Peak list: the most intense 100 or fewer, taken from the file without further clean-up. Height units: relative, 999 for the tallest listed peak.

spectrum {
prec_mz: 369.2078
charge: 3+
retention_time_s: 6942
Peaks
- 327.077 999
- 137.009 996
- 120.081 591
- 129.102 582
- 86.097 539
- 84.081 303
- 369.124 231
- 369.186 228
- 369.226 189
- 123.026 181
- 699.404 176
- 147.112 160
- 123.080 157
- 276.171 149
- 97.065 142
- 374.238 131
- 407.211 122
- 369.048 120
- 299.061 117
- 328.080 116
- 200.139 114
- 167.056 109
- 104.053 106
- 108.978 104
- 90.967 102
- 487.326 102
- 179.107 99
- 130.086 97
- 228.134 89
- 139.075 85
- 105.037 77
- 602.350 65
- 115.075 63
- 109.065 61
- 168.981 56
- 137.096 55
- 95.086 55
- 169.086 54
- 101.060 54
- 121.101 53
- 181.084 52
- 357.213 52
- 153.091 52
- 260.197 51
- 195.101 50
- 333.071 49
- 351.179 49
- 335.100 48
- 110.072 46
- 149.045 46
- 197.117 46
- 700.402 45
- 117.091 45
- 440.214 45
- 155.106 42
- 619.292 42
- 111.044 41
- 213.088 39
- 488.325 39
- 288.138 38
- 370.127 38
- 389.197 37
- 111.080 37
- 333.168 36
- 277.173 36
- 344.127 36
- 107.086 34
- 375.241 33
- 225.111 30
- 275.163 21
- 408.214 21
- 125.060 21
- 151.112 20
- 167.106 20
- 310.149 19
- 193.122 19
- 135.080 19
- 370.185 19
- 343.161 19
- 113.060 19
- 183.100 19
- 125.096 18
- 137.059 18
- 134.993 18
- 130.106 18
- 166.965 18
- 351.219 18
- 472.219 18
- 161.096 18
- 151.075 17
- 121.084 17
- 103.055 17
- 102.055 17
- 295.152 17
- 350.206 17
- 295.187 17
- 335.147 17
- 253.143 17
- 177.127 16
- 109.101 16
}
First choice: FKMPDINIK - almost certain, 99%
Mods: none
Chemical formula: C51H84N12O13S
Matched intensity: 39%
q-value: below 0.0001
Residues the ladder does not order: F1-K2
Annotated peaks:
84.081: imm(K-NH3)
86.097: imm(L/I)
104.053: imm(M)
120.081: imm(F)
121.084: imm(F) isotope
129.102: y1-H2O
130.086: y1-NH3
130.106: y1-H2O isotope
147.112: y1
195.101: b3-H2O++
260.197: y2
276.171: b2
277.173: b2 isotope
310.149: b5++
343.161: DIN internal
344.127: MPD internal
350.206: y6++
357.213: y3-NH3
374.238: y3
375.241: y3 isotope
389.197: b3-H2O
407.211: b3
408.214: b3 isotope
440.214: PDIN internal
472.219: KMPD internal
487.326: y4
488.325: y4 isotope
602.350: y5
619.292: b5
699.404: y6
700.402: y6 isotope

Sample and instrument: The study covers Macaca mulatta and Rattus norvegicus. The sample: material: dorsolateral prefrontal cortex; time: 19.5 years of age; age group: aged, low tau phosphorylation; extract: heat-stable fraction, total lysate (unenriched). The proteins underwent trypsin digestion. Which instrument? Q Exactive.